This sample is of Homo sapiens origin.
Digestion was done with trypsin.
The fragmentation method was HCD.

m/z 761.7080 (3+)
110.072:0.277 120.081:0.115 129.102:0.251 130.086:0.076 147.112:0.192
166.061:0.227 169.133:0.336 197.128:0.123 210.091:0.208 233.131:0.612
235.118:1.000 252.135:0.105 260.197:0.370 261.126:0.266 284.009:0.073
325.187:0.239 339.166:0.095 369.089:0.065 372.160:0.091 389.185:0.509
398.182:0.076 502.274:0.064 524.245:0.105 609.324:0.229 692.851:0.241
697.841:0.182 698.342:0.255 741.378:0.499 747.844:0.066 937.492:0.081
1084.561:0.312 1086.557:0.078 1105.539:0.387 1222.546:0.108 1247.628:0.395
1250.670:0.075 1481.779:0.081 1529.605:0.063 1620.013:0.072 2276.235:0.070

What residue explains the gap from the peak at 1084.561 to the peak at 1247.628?
Spacing 163.067 -> tyrosine (Y), residue mass 163.063.

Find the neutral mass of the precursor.
A neutral mass of 2282.102 Da follows from (m/z − 1.00728) × 3.

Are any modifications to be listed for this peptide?
Yes, report oxidation on M1.

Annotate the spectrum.
immonium H = 110.072 | immonium F = 120.081 | y1-H2O = 129.102 | y1-NH3 = 130.086 | y1 = 147.112 | b2-CH4SO = 197.128 | a2 = 233.131 | int(PH) = 235.118 | y2 = 260.197 | b2 = 261.126 | b3-CH4SO = 325.187 | b3-NH3 = 372.160 | b3 = 389.185 | int(PHY) = 398.182 | b4 = 502.274 | y5 = 609.324 | y11²⁺ = 692.851 | y12²⁺ = 741.378 | y8 = 937.492 | y9 = 1084.561 | y10 = 1247.628

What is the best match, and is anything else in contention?
M[+15.9949]LQINADPHYFTQVFSDLK (confidence 99%)

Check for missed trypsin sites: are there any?
The peptide contains none.

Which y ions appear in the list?
y1, y2, y5, y8, y9, y10, y11 and y12.